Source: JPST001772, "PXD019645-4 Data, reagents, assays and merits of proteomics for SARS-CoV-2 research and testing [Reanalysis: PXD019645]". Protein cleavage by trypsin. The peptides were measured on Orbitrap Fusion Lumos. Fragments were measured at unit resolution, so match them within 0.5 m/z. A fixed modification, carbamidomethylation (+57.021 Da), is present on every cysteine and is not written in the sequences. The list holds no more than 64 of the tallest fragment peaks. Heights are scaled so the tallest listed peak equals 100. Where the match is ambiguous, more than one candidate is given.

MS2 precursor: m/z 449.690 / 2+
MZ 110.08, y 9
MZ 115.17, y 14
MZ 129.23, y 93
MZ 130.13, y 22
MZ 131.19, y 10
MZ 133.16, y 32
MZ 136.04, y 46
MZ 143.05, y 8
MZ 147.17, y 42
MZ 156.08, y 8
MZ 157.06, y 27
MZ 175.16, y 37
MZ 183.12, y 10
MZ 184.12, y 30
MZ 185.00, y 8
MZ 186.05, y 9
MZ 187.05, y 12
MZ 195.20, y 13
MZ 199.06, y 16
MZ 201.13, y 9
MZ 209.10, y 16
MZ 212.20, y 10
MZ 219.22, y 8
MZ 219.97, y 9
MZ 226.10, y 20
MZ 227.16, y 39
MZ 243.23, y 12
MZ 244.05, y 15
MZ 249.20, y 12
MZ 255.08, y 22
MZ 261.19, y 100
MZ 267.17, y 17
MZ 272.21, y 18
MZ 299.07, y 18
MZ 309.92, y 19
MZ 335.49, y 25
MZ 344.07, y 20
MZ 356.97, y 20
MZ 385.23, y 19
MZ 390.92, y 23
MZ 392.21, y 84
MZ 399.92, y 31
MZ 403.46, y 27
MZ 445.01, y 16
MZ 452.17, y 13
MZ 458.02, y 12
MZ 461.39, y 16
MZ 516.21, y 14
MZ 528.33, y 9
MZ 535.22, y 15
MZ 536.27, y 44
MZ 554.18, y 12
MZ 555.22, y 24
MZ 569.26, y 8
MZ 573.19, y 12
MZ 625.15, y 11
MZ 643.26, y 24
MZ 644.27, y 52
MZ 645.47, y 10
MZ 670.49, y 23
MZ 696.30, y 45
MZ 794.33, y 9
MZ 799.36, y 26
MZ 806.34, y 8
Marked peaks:
mz,ion
147.17,y1
261.19,y2
392.21,y3
555.22,y4
344.07,b3
129.23,y1-H2O
243.23,y2-H2O
212.20,b2-NH3
201.13,a2
136.04,imm Y
Potential peptides:
#1 NNDYMNK, 98%
Molecular formula: C36H55N11O14S | Calculated mass: 897.3651 Da | Bond coverage: 4 of 6 | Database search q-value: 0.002 | Measured neutral mass: 897.365 Da | Residues the ladder does not order: N1-D3